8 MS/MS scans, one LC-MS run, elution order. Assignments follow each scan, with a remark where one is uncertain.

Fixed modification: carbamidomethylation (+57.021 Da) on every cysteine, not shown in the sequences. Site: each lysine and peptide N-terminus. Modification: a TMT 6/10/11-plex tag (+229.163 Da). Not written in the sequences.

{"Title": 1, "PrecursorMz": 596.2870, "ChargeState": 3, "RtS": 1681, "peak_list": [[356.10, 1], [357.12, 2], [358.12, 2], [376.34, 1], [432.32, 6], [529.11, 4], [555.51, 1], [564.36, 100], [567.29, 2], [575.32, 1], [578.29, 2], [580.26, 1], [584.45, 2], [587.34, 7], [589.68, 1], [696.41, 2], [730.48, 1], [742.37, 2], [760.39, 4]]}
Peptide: unknown

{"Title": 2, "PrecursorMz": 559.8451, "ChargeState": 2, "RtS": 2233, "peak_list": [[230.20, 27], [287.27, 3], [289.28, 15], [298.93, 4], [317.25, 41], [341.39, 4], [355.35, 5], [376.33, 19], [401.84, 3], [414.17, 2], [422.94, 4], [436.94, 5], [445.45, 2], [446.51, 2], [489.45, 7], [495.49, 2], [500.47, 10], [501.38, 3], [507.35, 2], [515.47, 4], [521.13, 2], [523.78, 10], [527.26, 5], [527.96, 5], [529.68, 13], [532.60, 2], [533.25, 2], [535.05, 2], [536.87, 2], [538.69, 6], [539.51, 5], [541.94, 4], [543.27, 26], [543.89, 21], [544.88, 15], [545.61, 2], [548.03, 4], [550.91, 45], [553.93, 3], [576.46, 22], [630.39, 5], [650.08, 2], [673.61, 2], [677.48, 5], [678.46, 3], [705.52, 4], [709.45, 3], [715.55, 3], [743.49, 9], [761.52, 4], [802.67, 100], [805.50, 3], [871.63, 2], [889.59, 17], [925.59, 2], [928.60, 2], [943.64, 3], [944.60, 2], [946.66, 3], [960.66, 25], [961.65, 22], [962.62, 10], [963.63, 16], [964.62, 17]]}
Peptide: no reliable match

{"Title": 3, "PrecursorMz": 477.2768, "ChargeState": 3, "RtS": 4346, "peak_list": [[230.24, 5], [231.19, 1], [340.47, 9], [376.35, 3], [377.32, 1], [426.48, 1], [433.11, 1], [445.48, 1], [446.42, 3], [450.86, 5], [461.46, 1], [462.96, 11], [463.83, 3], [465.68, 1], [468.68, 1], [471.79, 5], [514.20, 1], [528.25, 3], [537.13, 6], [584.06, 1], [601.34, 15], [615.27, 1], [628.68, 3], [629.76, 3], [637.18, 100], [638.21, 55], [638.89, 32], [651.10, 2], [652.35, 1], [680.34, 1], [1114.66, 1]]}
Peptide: no confident match

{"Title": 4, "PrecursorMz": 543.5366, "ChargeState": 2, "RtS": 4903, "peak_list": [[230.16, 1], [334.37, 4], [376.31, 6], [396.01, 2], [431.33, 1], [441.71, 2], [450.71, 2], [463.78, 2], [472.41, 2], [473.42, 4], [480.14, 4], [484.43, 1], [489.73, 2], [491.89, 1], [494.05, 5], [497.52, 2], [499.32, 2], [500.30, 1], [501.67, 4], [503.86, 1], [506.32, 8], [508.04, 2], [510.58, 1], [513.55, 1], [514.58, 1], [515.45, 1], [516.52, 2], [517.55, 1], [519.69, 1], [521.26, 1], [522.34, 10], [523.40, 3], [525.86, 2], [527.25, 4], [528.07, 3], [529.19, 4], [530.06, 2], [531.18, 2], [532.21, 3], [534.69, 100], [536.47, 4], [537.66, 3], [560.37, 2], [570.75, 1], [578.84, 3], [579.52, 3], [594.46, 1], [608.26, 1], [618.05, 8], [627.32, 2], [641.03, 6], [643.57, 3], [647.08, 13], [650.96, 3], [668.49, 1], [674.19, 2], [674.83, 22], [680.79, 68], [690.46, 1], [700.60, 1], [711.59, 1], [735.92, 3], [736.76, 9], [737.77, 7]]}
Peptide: none found

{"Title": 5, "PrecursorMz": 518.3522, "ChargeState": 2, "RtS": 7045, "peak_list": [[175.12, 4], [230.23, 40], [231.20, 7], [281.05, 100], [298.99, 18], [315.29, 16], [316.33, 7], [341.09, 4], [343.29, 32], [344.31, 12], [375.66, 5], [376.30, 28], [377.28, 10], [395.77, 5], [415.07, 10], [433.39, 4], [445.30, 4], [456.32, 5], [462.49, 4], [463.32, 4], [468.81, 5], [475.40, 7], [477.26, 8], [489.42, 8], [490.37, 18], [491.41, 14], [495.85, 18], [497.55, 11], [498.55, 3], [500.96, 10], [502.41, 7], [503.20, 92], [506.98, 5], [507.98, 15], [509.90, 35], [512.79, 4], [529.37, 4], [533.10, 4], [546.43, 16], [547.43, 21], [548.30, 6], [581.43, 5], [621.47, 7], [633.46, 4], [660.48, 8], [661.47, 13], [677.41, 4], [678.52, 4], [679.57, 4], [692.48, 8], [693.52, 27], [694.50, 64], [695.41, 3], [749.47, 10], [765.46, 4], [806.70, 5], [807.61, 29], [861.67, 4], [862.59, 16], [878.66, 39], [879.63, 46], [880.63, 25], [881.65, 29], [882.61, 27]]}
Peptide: unassigned

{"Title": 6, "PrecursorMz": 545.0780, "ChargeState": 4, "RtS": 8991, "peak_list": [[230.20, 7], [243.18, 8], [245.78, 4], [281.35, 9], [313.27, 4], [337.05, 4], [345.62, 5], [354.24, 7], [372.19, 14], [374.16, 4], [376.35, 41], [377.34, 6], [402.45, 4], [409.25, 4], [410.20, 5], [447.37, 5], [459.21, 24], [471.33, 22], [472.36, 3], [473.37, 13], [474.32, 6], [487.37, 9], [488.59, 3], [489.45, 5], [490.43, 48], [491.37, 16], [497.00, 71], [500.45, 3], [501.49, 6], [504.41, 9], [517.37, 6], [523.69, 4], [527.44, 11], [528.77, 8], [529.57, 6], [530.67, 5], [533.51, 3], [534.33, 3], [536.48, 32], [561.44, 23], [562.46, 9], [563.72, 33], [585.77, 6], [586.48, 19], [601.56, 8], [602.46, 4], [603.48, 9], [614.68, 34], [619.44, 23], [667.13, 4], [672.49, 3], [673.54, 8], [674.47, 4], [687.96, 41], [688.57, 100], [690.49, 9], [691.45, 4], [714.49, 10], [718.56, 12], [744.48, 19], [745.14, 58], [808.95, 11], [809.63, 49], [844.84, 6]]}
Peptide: KQQEVVGFLEANK
Estimated confidence: 95%
Annotation: 281.35 y3²⁺ | 376.35 y1 | 377.34 y1 iso1 | 473.37 y2-NH3 | 490.43 y2 | 491.37 y2 iso1 | 504.41 y7²⁺ | 536.48 b5²⁺ | 561.44 y3 | 562.46 y3 iso1 | 603.48 y9²⁺ | 614.68 b7²⁺ | 672.49 y4-H2O | 673.54 y4-NH3 | 674.47 y4-NH3 iso1 | 687.96 b8²⁺ | 690.49 y4 | 691.45 y4 iso1 | 744.48 b9²⁺ | 808.95 b10²⁺

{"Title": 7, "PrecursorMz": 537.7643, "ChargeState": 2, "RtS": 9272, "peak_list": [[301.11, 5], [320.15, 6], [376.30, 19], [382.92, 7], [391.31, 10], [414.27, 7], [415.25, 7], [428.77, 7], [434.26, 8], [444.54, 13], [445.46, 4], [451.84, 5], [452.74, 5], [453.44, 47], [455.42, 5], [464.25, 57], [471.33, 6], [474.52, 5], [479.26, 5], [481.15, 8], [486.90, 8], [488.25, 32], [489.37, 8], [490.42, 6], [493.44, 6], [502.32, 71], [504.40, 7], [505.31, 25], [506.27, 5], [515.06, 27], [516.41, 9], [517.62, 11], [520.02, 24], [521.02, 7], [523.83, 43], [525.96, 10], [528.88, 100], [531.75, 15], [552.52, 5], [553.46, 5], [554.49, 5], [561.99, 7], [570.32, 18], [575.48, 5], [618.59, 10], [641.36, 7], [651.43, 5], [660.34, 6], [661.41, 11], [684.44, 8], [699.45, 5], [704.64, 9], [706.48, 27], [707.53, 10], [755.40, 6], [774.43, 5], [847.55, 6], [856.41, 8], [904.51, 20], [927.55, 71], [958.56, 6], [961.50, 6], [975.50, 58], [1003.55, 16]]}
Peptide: no reliable match

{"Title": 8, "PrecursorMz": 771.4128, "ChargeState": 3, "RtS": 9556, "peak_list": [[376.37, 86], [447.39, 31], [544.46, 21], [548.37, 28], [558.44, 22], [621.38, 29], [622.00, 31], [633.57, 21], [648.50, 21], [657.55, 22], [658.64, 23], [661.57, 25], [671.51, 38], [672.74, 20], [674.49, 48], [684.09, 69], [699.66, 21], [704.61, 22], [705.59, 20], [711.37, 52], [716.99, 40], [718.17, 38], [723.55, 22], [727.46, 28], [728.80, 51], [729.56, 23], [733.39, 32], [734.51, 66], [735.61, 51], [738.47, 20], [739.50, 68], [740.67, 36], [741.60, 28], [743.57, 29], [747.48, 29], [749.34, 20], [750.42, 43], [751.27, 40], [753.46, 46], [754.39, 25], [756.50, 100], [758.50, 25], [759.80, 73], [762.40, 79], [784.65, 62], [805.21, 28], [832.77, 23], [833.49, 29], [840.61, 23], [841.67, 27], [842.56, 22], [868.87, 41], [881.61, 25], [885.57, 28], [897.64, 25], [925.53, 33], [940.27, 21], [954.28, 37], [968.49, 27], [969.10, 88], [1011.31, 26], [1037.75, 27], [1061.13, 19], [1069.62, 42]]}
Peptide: no reliable match

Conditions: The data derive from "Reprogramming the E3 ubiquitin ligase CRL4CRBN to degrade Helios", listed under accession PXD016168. Sample from Homo sapiens. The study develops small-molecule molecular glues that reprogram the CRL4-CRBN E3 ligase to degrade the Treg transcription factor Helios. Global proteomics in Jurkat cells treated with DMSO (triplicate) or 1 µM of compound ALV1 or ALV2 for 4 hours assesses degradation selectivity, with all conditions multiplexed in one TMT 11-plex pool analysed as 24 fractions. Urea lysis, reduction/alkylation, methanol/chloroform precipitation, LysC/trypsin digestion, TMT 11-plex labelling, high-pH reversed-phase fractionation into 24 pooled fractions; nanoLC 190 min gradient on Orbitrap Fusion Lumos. Conditions of this sample: run type: fraction series; strain: Jurkat; material: cells; health: T-cell acute lymphoblastic leukemia cell line; time: 4 hours; tmt channels: vehicle (DMSO) x3, ALV1 1 µM, ALV2 1 µM; fraction: 18. Proteolysis: trypsin. Instrument: Orbitrap Fusion Lumos, CID. Fragment m/z values are accurate only to about 0.5.